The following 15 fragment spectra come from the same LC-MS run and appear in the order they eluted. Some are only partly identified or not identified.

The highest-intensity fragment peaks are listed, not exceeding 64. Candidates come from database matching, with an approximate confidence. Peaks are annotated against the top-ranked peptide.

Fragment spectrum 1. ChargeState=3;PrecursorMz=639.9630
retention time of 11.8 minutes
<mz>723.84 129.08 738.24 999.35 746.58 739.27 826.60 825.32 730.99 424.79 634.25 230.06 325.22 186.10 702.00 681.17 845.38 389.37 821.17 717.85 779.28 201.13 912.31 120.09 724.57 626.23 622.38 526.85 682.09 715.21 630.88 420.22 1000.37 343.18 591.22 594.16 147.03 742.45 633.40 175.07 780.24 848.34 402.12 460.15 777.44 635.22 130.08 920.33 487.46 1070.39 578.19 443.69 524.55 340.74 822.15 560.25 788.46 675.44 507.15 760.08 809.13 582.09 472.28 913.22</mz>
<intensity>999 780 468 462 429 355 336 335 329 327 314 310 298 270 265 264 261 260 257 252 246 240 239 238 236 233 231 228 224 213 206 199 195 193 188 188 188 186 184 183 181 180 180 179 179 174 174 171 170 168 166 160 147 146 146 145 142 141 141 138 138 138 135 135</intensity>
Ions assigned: 129.08 is y1-H2O, 738.24 is y8, 999.35 is y11, 825.32 is y9, 424.79 is b9^2, 634.25 is precursor-H2O^3, 681.17 is y7, 912.31 is y10, 420.22 is y4, 1000.37 is y11+i, 594.16 is y6, 147.03 is y1, 848.34 is b9 or y19-H2O^2, 402.12 is b4-H2O or y4-H2O, 460.15 is b10^2, 1070.39 is y12, 578.19 is b6, 507.15 is y5 or b5, 913.22 is y10+i
Match: FGNTSAAQAASSSGSSSTTAK (confident)
Theoretical neutral mass: 1916.8712 Da | Bond coverage: 10 of 20 | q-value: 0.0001 | Organism: Drosophila melanogaster | Measured neutral mass: 1916.867 Da | Residues whose order the peaks leave open: F1-A6, A7-A9, T18-A20

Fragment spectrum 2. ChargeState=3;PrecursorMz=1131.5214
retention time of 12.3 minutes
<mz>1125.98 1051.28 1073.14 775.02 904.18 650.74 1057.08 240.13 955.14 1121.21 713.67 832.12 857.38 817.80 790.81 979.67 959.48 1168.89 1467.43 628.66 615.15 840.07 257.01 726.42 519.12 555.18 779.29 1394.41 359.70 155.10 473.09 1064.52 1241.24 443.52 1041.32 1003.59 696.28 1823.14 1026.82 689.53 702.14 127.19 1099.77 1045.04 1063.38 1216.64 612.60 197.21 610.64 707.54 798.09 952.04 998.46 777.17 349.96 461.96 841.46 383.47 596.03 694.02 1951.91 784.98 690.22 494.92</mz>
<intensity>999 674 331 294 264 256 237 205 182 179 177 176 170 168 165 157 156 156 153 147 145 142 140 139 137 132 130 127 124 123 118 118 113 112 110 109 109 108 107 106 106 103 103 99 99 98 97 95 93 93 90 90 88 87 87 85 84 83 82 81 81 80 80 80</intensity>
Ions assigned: 1051.28 is y33^3, 904.18 is y9, 857.38 is y18^2, 779.29 is y16^2, 155.10 is b2, 1041.32 is y10, 127.19 is a2, 707.54 is y14^2
Match: GPSPNTHTTGGVTNSASLVGSGNNSGHSGNANANEK (tentative)
Measured neutral mass: 3391.542 Da

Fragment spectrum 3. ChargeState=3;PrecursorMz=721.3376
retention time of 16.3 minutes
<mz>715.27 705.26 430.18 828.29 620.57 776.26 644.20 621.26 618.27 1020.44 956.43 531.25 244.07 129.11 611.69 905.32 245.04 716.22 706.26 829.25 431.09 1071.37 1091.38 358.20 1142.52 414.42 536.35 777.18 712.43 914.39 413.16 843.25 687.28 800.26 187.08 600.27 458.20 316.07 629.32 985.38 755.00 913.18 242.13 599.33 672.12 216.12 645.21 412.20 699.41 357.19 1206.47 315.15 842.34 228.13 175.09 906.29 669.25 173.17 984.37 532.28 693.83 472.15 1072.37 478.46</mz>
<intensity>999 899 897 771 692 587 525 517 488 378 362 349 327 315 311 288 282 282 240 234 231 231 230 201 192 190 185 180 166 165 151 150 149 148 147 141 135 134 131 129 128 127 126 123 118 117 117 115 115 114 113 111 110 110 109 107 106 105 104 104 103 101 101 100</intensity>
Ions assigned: 715.27 is b7, 705.26 is y7, 430.18 is y4, 828.29 is b8, 776.26 is y8, 644.20 is b6, 618.27 is y6, 1020.44 is y10, 956.43 is b9, 531.25 is y5, 244.07 is a2, 129.11 is a1, 905.32 is y9, 716.22 is b7+i, 706.26 is y7+i, 829.25 is b8+i, 431.09 is y4+i, 1071.37 is b10, 1091.38 is y11, 358.20 is b7^2, 1142.52 is b11, 536.35 is b10^2, 777.18 is y8+i, 413.16 is y4-NH3, 687.28 is y7-H2O or a7, 600.27 is y6-H2O, 458.20 is b4, 316.07 is y3-NH3, 629.32 is b12^2, 985.38 is b20-H2O^2, 645.21 is b6+i, 412.20 is y4-H2O, 1206.47 is y12, 315.15 is y3-H2O, 175.09 is y1, 906.29 is y9+i, 532.28 is y5+i, 693.83 is b13^2, 1072.37 is b10+i
Match: RDVSGEALQDADEASSTPTGR (confident)
Theoretical neutral mass: 2160.9883 Da | Bond coverage: 14 of 20 | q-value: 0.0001 | Organism: Drosophila melanogaster | Measured neutral mass: 2160.991 Da | Residues whose order the peaks leave open: R1-S4, G5-E6, P18-G20

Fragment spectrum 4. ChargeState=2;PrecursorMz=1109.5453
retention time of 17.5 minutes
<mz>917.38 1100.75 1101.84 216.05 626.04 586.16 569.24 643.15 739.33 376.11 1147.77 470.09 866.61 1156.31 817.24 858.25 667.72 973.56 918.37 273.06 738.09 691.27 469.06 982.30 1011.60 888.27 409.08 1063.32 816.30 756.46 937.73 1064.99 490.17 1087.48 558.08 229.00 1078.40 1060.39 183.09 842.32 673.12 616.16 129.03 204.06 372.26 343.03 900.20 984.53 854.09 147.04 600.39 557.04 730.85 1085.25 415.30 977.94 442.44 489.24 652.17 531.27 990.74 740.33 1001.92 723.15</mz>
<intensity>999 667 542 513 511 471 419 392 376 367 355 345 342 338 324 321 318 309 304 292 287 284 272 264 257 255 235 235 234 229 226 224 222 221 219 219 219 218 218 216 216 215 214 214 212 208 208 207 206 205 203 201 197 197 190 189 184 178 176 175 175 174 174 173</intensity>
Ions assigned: 917.38 is y8, 1100.75 is precursor-H2O^2, 216.05 is b2, 586.16 is b6, 569.24 is b6-NH3, 643.15 is b7, 739.33 is b8-NH3, 376.11 is y3, 470.09 is b5-NH3, 866.61 is y16^2, 817.24 is y15^2, 667.72 is y12^2, 973.56 is y18^2, 918.37 is y8+i, 273.06 is b3, 691.27 is y6, 469.06 is b5-H2O, 756.46 is b8, 129.03 is y1-H2O, 372.26 is b4, 147.04 is y1, 489.24 is y4, 740.33 is b8-NH3+i, 1001.92 is y19^2
Match: NTGVDVGLQSDSKPETTLNDK (confident)
Theoretical neutral mass: 2217.0761 Da | Bond coverage: 13 of 20 | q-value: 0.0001 | Organism: Drosophila melanogaster | Measured neutral mass: 2217.076 Da | Residues whose order the peaks leave open: N1-T2, S10-K13, P14-E15, N19-D20

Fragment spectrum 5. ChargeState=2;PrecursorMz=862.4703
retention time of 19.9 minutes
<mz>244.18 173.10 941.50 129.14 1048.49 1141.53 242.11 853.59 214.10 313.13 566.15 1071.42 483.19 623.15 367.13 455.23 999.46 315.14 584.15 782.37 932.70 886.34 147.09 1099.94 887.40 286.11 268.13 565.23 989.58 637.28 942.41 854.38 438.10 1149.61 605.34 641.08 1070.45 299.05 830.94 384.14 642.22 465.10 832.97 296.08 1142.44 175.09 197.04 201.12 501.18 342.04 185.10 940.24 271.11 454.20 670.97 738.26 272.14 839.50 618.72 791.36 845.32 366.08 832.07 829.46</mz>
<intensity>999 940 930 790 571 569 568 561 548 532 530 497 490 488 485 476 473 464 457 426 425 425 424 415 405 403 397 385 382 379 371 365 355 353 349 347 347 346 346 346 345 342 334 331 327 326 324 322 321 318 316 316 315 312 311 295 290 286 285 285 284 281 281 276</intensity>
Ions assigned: 244.18 is y2, 1141.53 is y11, 242.11 is b2, 853.59 is precursor-H2O^2, 214.10 is a2, 313.13 is b3, 367.13 is b4-NH3, 455.23 is b5, 999.46 is y9, 315.14 is y3, 886.34 is y8, 147.09 is y1, 565.23 is b6-H2O, 637.28 is b7-NH3, 1070.45 is y10, 384.14 is b4, 296.08 is b3-NH3, 1142.44 is y11+i, 670.97 is y13^2, 366.08 is b4-H2O
Match: QLAAAQAALTQENVAPK (confident)
Theoretical neutral mass: 1722.9264 Da | Bond coverage: 11 of 16 | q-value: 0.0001 | Organism: Drosophila melanogaster | Measured neutral mass: 1722.926 Da | Residues whose order the peaks leave open: Q1-L2, T10-V14

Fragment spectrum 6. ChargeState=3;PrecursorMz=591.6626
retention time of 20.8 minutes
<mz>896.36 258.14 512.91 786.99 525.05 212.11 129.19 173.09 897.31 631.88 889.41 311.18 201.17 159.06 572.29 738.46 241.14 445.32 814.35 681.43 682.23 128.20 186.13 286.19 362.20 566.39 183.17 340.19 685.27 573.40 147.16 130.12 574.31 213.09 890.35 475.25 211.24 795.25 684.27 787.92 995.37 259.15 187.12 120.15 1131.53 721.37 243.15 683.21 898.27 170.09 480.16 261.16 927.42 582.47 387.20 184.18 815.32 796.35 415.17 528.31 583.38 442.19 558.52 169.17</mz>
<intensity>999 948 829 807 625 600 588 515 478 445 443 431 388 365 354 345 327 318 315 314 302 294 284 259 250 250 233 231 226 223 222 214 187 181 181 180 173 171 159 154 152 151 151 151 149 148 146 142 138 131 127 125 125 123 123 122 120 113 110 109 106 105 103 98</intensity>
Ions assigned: 786.99 is y15^2, 525.05 is y15^3, 129.19 is y1-H2O, 173.09 is a2, 631.88 is y12^2, 889.41 is y8, 201.17 is b2, 738.46 is y14^2, 445.32 is y8^2, 814.35 is b16^2, 681.43 is y13^2, 362.20 is y3, 566.39 is y11^2, 183.17 is b2-H2O, 340.19 is y9^3, 147.16 is y1, 890.35 is y8+i, 475.25 is y4, 120.15 is imm F, 1131.53 is y11, 721.37 is y6, 243.15 is y2-H2O, 261.16 is y2
Match: VTPNVMGGKPAFVITNK (confident)
Theoretical neutral mass: 1771.9655 Da | Bond coverage: 12 of 16 | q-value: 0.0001 | Organism: Drosophila melanogaster | Measured neutral mass: 1771.966 Da | Residues whose order the peaks leave open: V1-T2, P10-A11, F12-V13

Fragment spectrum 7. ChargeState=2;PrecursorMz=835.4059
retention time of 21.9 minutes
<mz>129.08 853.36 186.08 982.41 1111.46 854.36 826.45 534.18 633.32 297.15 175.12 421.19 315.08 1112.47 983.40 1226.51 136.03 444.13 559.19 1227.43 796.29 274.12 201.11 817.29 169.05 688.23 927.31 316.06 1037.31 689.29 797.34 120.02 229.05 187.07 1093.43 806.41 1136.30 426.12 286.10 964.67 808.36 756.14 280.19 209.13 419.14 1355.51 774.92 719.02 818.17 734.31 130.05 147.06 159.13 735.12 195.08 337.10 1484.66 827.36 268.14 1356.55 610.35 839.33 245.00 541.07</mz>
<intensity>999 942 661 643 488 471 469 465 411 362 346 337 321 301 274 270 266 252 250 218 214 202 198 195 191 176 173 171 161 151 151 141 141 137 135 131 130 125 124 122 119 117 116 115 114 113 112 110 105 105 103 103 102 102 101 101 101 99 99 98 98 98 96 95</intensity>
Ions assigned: 853.36 is y7, 186.08 is b2, 982.41 is y8, 1111.46 is y9, 854.36 is y7+i, 826.45 is precursor-H2O^2, 534.18 is y4, 633.32 is y5, 297.15 is b3-H2O, 175.12 is y1, 421.19 is y3, 315.08 is b3, 1112.47 is y9+i, 983.40 is y8+i, 1226.51 is y10, 136.03 is imm Y, 444.13 is b4, 559.19 is b5, 1227.43 is y10+i, 796.29 is y6, 274.12 is y2, 817.29 is b7, 169.05 is b2-NH3, 688.23 is b6, 1037.31 is b9, 120.02 is imm F, 1136.30 is b10, 426.12 is b4-H2O, 1355.51 is y11, 818.17 is b7+i, 1484.66 is y12, 1356.55 is y11+i, 541.07 is b5-H2O
Match: GKEEDEEGYVLFVR (confident)
Theoretical neutral mass: 1668.7995 Da | Bond coverage: 12 of 13 | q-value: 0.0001 | Measured neutral mass: 1668.797 Da | Residues whose order the peaks leave open: G1-K2

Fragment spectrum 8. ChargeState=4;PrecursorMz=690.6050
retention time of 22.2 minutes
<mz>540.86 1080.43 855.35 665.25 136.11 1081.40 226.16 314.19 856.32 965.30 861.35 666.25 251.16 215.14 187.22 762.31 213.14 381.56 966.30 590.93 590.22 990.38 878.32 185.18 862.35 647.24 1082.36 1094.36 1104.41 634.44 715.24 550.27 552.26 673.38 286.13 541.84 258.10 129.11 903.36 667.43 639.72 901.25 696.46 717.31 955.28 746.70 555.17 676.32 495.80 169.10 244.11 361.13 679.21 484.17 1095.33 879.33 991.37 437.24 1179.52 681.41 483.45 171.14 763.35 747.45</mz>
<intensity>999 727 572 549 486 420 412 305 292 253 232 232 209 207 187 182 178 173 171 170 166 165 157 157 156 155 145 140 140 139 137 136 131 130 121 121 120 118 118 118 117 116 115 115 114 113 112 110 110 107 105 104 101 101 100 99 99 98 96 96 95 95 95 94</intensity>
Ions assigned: 540.86 is y10^2, 1080.43 is y10, 855.35 is y8, 665.25 is b6, 136.11 is imm Y, 1081.40 is y10+i, 856.32 is y8+i, 861.35 is b8, 666.25 is b6+i, 251.16 is b2, 762.31 is b7, 381.56 is b7^2, 590.22 is y11^2, 990.38 is b9, 862.35 is b8+i, 647.24 is b6-H2O, 1104.41 is b10, 634.44 is b11^2, 550.27 is b5, 639.72 is y12^2, 696.46 is y13^2, 495.80 is b9^2, 991.37 is b9+i, 437.24 is b4, 1179.52 is y11, 763.35 is b7+i
Match: LHGEIDPVENYTIVVPQPTHQSSAK (confident)
Theoretical neutral mass: 2758.3926 Da | Bond coverage: 14 of 24 | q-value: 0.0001 | Organism: Drosophila melanogaster | Measured neutral mass: 2758.391 Da | Residues whose order the peaks leave open: L1-H2, G3-E4, P16-Q17, P18-K25

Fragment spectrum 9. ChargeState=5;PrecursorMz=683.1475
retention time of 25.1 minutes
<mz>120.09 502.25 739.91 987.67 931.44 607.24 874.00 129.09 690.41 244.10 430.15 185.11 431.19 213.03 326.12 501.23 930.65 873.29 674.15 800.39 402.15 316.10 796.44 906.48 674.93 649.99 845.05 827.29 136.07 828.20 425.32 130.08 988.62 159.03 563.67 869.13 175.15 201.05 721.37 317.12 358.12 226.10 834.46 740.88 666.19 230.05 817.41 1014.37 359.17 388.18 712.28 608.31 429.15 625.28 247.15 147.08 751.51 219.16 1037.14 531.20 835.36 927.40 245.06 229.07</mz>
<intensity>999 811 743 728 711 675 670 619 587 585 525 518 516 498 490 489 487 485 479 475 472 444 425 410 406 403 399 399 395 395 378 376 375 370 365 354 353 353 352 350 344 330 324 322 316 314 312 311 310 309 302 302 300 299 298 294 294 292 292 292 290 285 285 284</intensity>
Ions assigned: 987.67 is y17^2, 931.44 is y16^2, 175.15 is y1, 1014.37 is b11, 712.28 is b8, 625.28 is b7, 1037.14 is y18^2 or b30^3
Match: GRLPGGSSSSQPDIVLDGPLVALQHC(cam)SIEHER (fairly confident)
Theoretical neutral mass: 3410.7001 Da | Bond coverage: 6 of 31 | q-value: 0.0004 | Organism: Drosophila melanogaster | Measured neutral mass: 3410.701 Da | Residues whose order the peaks leave open: G1-S7, S9-Q11, P12-V15, D17-E31

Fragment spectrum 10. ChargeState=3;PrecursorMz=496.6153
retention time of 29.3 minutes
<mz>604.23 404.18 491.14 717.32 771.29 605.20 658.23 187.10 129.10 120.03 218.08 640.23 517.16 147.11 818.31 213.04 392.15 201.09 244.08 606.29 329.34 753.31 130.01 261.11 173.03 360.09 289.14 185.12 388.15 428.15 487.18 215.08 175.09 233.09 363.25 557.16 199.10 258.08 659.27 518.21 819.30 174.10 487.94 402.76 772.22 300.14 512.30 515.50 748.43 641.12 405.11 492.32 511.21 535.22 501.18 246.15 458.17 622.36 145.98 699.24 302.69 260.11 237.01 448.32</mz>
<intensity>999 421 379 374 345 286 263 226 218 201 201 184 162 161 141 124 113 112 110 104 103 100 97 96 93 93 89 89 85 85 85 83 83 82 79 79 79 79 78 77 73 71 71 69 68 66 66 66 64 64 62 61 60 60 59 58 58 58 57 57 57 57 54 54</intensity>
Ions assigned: 604.23 is y6, 404.18 is y4, 717.32 is y7, 771.29 is b7, 605.20 is y6+i, 658.23 is b6, 129.10 is y1-H2O, 218.08 is y2, 640.23 is b6-H2O, 517.16 is y5, 147.11 is y1, 244.08 is b2, 753.31 is b7-H2O, 428.15 is b4, 215.08 is b4^2, 557.16 is b5, 659.27 is b6+i, 772.22 is b7+i, 641.12 is b6-H2O+i, 405.11 is y4+i, 302.69 is y6^2
Match: KDAIETLLSLGEAK (confident)
Theoretical neutral mass: 1486.8243 Da | Bond coverage: 10 of 13 | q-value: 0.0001 | Organism: Drosophila melanogaster | Measured neutral mass: 1486.824 Da | Residues whose order the peaks leave open: K1-D2, A3-I4, G11-E12

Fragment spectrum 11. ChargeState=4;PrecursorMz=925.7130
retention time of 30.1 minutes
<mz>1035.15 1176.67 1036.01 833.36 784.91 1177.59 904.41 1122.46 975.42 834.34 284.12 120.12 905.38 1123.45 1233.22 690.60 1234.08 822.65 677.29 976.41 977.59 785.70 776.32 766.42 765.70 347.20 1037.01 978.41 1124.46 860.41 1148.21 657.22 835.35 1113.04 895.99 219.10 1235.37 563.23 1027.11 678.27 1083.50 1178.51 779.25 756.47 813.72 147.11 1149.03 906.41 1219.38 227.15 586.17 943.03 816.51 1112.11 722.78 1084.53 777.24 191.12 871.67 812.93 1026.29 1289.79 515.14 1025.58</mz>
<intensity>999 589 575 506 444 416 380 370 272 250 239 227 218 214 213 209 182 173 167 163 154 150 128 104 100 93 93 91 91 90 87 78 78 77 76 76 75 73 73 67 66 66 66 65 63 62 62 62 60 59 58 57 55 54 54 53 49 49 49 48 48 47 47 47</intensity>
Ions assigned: 1035.15 is b19^2, 1176.67 is b22^2, 833.36 is y8, 784.91 is b22^3, 904.41 is y9, 1122.46 is y11, 975.42 is y10, 834.34 is y8+i, 120.12 is imm F, 905.38 is y9+i, 1123.45 is y11+i, 1233.22 is b23^2, 690.60 is b19^3, 822.65 is b23^3, 677.29 is y6, 976.41 is y10+i, 776.32 is y7, 765.70 is b21^3, 347.20 is y3, 860.41 is b16^2 or b24^3, 1148.21 is b21^2, 895.99 is b17^2, 563.23 is y5, 678.27 is y6+i, 147.11 is y1, 777.24 is y7+i, 1289.79 is b24^2
Match: SPNC(cam)QGLMHLSGRPIAAYDPEGLIFAAGVNSESIK (confident)
Theoretical neutral mass: 3698.8185 Da | Bond coverage: 14 of 34 | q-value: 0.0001 | Organism: Drosophila melanogaster | Measured neutral mass: 3698.823 Da | Residues whose order the peaks leave open: S1-A17, Y18-D19, P20-E21, S31-E32, S33-I34

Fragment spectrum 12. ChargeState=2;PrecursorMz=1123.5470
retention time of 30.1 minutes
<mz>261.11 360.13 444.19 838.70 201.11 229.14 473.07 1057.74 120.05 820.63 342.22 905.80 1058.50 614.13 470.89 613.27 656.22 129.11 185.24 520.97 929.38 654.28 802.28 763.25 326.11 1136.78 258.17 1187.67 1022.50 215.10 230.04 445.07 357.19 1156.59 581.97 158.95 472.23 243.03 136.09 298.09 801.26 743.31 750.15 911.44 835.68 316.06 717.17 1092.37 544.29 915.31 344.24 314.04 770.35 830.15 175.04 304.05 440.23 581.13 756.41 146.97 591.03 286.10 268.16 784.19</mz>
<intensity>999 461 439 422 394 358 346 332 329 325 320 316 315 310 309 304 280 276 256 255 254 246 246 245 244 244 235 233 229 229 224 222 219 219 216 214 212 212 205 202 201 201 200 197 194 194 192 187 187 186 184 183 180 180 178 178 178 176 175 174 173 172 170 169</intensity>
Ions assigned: 261.11 is y2, 360.13 is b3 or y3, 342.22 is y3-H2O, 1058.50 is y9, 129.11 is y1-H2O, 929.38 is b8-NH3, 1187.67 is y10, 243.03 is b2-H2O, 544.29 is y5, 146.97 is y1
Match: EMVELENTLEQEQEALVNK (fairly confident)
Theoretical neutral mass: 2245.0784 Da | Bond coverage: 5 of 18 | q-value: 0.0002 | Measured neutral mass: 2245.079 Da | Residues whose order the peaks leave open: E1-L9, Q11-E14, A15-V17

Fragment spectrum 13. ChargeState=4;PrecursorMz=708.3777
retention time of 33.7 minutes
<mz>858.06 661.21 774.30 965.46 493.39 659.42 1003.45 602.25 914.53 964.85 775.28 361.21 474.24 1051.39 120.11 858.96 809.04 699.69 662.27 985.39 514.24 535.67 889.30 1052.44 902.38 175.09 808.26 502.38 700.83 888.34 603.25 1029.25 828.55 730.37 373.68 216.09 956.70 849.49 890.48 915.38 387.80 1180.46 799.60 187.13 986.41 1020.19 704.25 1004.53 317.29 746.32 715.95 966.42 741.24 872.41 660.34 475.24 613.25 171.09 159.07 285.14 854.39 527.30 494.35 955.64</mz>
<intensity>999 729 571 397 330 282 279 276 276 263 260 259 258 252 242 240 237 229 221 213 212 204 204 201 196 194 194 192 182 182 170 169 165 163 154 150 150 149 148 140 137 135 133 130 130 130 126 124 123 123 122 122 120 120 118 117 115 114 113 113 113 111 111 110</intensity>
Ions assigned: 858.06 is y15^2, 661.21 is b5, 774.30 is b6, 965.46 is y17^2, 493.39 is b8-H2O^2, 659.42 is y11^2, 1003.45 is b8, 602.25 is y5, 914.53 is y16^2, 775.28 is b6+i, 361.21 is y3, 474.24 is y4, 1051.39 is y9, 120.11 is imm F, 662.27 is b5+i, 985.39 is b8-H2O, 514.24 is b4, 1052.44 is y9+i, 902.38 is b7, 175.09 is y1, 808.26 is y14^2, 502.38 is b8^2, 888.34 is y8, 1029.25 is y18^2, 730.37 is y6, 387.80 is b6^2, 1180.46 is y10, 1004.53 is b8+i, 746.32 is a6, 715.95 is y12^2
Match: VREEFLQTIVNALHEYGTQQLSVR (confident)
Theoretical neutral mass: 2829.4773 Da | Bond coverage: 17 of 23 | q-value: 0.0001 | Organism: Drosophila melanogaster | Measured neutral mass: 2829.482 Da | Residues whose order the peaks leave open: V1-E4, N11-A12, G17-T18, S22-V23

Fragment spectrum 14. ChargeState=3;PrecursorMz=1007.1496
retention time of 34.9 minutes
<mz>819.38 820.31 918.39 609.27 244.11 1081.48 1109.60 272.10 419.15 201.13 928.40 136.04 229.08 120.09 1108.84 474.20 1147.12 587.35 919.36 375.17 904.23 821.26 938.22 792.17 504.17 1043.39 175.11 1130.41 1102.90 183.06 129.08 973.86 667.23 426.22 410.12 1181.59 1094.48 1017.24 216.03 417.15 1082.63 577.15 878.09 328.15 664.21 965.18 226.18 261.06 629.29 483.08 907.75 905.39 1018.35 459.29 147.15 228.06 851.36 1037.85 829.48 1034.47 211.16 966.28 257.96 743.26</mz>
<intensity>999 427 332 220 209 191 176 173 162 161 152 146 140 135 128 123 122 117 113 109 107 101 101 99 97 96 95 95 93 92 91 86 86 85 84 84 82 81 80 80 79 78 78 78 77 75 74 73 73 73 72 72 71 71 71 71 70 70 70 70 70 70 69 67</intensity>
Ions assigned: 819.38 is y7, 820.31 is y7+i, 918.39 is y8, 609.27 is y5, 244.11 is b2, 1081.48 is y9, 136.04 is imm Y, 229.08 is y2-NH3, 919.36 is y8+i, 904.23 is b8-NH3, 175.11 is y1, 1130.41 is b10-NH3, 410.12 is b4-H2O or y7^2, 216.03 is a2, 1082.63 is y9+i, 328.15 is y3-NH3, 629.29 is a6, 905.39 is b8-NH3+i, 228.06 is y2-H2O, 829.48 is y14^2, 1034.47 is b9
Match: ENLANDTYLLSQMDSDQYVPIYTVAR (fairly confident)
Theoretical neutral mass: 3018.4281 Da | Bond coverage: 8 of 25 | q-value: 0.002 | Organism: Drosophila melanogaster | Measured neutral mass: 3018.427 Da | Residues whose order the peaks leave open: E1-N2, L3-L9, L10-Q12, M13-Q17, P20-I21, Y22-A25

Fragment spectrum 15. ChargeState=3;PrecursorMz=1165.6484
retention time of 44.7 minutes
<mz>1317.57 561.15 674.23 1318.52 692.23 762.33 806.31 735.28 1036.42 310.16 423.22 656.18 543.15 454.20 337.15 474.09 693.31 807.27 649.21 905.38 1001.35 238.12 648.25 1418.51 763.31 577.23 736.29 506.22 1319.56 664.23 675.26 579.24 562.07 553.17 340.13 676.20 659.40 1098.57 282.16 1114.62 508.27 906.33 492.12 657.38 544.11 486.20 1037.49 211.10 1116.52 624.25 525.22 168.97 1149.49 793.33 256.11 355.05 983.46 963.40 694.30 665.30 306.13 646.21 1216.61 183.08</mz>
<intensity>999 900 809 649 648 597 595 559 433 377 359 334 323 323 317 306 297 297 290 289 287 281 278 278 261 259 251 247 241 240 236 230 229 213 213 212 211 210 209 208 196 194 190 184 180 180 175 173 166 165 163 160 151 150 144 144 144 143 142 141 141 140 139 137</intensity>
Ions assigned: 1317.57 is y13, 561.15 is b6-H2O, 674.23 is b7-H2O, 1318.52 is y13+i, 692.23 is b7, 806.31 is y8, 735.28 is y7, 1036.42 is y10, 693.31 is b7+i, 807.27 is y8+i, 905.38 is y9, 1001.35 is b10, 648.25 is y6, 1418.51 is y14, 577.23 is y5, 736.29 is y7+i, 506.22 is y4, 664.23 is a7, 675.26 is b7-H2O+i, 579.24 is b6, 562.07 is b6-H2O+i, 659.40 is y13^2, 1114.62 is b11, 906.33 is y9+i, 1037.49 is y10+i, 1149.49 is y11, 983.46 is b10-H2O, 306.13 is y2, 183.08 is b2-H2O
Match: SISSFGIPIVLPEIPASVVVATPALMVASAATVMR (fairly confident)
Theoretical neutral mass: 3493.9292 Da | Bond coverage: 15 of 34 | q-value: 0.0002 | Organism: Drosophila melanogaster | Measured neutral mass: 3493.923 Da | Residues whose order the peaks leave open: S1-G6, P8-V10, P12-A21, P23-A24, T32-V33, M34-R35

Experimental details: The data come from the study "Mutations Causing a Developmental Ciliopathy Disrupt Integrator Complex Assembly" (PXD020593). Species listed for the study: Drosophila melanogaster and Homo sapiens. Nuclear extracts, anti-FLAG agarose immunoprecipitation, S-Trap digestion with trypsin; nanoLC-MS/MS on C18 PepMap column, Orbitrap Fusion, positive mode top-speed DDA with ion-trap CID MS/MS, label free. Recorded for this sample: strain: S2. The protease used was trypsin. Instrument used: Orbitrap Fusion. Fragments were measured at unit resolution, so match them within 0.5 m/z.